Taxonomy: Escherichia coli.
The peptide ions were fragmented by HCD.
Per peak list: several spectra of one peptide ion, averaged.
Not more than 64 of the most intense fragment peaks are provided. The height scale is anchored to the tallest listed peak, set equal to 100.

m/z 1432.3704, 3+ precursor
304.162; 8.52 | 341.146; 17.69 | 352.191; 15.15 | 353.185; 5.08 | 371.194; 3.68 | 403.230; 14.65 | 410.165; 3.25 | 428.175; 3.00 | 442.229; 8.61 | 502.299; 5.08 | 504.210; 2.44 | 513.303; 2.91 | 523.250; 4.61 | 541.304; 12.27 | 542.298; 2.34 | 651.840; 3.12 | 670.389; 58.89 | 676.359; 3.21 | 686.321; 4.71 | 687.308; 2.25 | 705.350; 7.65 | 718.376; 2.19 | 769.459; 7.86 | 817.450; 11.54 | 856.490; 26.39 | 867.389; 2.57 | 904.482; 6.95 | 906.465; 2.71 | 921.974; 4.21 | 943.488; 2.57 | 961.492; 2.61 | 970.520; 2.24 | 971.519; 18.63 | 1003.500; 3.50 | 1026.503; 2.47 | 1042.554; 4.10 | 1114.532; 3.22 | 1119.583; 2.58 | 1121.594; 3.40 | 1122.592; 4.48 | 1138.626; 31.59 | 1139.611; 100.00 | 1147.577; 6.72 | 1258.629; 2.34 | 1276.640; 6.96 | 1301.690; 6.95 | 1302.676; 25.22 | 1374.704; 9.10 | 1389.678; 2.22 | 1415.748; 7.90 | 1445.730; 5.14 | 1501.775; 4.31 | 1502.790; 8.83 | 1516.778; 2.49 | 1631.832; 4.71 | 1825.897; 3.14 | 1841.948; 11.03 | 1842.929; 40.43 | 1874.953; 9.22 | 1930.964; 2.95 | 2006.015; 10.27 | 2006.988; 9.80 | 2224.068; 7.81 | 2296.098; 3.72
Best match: AGIEAVYLSGWQVAADANLAASMYPDQSLYPAN[Deamidated]SVPAVVER
Probability: 0.99
Modifications: deamidation on N33; Chemical formula: C192H292N48O62S; Calculated mass: 4294.0892 Da; Protein match: Isocitrate lyase (aceA, P0A9G6); Stretches of unproven order: A1-G2, I3-E4, Y7-L8, Q12-V13, A17-A21, S22-M23, P25-Q27, P36-A37, E40-R41
Ions assigned: 304.16 is y2; 341.15 is int PDQ; 353.19 is b4-H2O; 371.19 is b4; 403.23 is y3; 428.18 is int PDQS; 442.23 is b5; 502.30 is y4; 504.21 is int YPDQ; 513.30 is a6; 541.30 is b6; 542.30 is b6 isotope; 651.84 is y12++; 670.39 is y6; 769.46 is y7; 817.45 is b8; 856.49 is y8; 904.48 is b9; 921.97 is y17++; 943.49 is b10-H2O; 961.49 is b10; 971.52 is y9; 1003.50 is y18++; 1042.55 is y10; 1119.58 is a11; 1121.59 is y11-H2O; 1122.59 is y11-NH3; 1139.61 is y11; 1147.58 is b11; 1258.63 is b12-NH3; 1302.68 is y12; 1374.70 is b13; 1389.68 is y39+++; 1415.75 is y13; 1445.73 is b14; 1502.79 is y14; 1516.78 is b15; 1631.83 is b16; 1825.90 is y17-NH3; 1842.93 is y17; 2006.02 is y18; 2006.99 is y18 isotope; 2224.07 is y20